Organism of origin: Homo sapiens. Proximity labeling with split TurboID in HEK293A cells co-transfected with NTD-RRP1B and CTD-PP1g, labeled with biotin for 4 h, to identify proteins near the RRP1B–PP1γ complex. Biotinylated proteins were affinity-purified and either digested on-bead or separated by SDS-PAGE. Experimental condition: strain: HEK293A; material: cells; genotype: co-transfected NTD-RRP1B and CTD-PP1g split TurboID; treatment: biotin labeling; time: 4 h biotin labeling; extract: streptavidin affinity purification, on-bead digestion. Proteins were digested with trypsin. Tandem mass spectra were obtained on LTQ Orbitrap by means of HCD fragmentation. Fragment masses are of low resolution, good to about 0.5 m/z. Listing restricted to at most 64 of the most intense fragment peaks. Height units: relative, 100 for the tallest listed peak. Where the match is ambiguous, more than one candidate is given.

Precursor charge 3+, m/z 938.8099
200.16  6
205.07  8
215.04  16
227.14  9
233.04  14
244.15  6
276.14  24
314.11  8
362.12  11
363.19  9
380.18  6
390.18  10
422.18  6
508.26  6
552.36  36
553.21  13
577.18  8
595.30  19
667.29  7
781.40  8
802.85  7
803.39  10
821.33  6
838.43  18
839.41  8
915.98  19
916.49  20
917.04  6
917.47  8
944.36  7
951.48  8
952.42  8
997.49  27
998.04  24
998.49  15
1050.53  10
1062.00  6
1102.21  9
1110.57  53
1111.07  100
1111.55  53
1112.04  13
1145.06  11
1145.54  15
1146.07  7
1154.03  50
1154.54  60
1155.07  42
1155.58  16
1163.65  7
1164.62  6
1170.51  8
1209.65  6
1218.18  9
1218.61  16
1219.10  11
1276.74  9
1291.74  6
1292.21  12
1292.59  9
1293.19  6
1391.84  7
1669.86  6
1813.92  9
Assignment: MTFKSPEYPEGRDIIVIGNDITYR
Conf.: 0.99
Error: +0.7 ppm
Share of listed intensity explained: 50%
Bond coverage: 17 of 23
From protein: Acetyl-CoA carboxylase 1 (ACACA, Q13085)
Observed mass: 2813.408 Da
Order not fixed by the main ion series: M1-T2, P9-E10, G11-R12, I21-R24
Fragment matches:
mz,ion
552.36,y4
667.29,y5 +D
781.40,y6 +N
838.43,y7 +G
951.48,y8 +I
1050.53,y9 +V
1163.65,y10 +I
1276.74,y11 +I
1391.84,y12 +D
802.85,y14 2+ +GR
916.49,y16 2+ +PE
997.49,y17 2+ +Y
1062.00,y18 2+ +E
1111.07,y19 2+ +P
1154.54,y20 2+ +S
1218.61,y21 2+ +K
1291.74,y22 2+ +F
233.04,b2 +MT
380.18,b3 +F
508.26,b4 +K
595.30,b5 +S
422.18,y3-NH3
1813.92,y16-NH3
1145.06,y20-H2O 2+
215.04,b2-H2O
362.12,b3-H2O
577.18,b5-H2O
205.07,a2
553.21,y4 iso1
839.41,y7 iso1
1164.62,y10 iso1